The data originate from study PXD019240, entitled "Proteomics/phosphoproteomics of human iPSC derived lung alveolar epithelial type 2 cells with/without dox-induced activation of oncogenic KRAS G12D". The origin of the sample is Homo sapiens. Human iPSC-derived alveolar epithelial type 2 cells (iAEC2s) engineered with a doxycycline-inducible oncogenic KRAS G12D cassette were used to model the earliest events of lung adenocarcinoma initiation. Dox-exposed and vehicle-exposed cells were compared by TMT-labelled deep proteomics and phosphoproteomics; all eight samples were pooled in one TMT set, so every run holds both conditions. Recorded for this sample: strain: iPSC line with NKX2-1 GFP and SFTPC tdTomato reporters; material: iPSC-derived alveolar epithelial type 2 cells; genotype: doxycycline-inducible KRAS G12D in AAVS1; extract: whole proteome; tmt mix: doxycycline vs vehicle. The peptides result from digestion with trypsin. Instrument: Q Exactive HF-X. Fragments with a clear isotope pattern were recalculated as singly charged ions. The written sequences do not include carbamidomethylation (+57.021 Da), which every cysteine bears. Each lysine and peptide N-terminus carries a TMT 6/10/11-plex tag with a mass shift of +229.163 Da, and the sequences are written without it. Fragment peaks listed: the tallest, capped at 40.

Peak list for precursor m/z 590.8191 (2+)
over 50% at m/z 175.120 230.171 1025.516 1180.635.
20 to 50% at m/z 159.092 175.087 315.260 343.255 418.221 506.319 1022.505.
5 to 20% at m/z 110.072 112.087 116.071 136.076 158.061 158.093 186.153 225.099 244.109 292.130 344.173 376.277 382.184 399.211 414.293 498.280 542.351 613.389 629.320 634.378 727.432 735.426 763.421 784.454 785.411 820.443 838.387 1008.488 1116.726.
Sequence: IYQEGWR (confidence 0.99)
Matched intensity: 61% | Cleavages seen: 6 of 6 | Protein's organism: Homo sapiens
Fragment assignments:
112.087	imm R-NH3
136.076	imm Y
158.093	y1-NH3
159.092	imm W
175.120	y1
230.171	cleaved tag
315.260	a1
343.255	b1
344.173	y2-NH3
418.221	y3
506.319	b2
634.378	b3
735.426	a4
763.421	b4
820.443	b5
838.387	y6
1180.635	parent